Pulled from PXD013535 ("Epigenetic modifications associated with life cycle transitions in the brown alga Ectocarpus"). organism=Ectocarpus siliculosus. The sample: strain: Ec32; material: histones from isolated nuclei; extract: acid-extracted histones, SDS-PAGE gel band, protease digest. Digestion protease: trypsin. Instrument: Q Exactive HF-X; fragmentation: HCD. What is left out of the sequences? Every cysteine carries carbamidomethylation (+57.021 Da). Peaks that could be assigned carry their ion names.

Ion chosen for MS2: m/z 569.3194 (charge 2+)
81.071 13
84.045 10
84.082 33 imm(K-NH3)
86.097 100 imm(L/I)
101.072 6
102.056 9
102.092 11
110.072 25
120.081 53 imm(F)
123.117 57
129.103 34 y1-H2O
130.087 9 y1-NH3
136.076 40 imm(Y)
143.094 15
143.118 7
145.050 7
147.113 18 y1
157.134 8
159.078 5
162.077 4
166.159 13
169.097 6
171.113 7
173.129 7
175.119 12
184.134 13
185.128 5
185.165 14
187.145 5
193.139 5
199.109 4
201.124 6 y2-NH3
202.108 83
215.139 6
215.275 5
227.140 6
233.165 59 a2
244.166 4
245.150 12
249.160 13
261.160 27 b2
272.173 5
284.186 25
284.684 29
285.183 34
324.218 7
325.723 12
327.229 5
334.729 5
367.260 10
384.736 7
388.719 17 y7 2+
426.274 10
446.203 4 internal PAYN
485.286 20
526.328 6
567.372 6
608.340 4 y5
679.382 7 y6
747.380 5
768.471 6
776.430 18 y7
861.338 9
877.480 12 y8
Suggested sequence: FITPAYNLAK (prob. 85%); other (prob. 15%)
Elemental formula: C55H84N12O14 | Calculated mass: 1136.6230 Da | Error: +1.1 ppm | Backbone bonds with an ion: 5 of 9 | Organism: Ectocarpus siliculosus | Observed mass: 1136.624 Da | Peptide ends: one end was not made by the enzyme | Order taken from the database: F1-I2, Y6-A9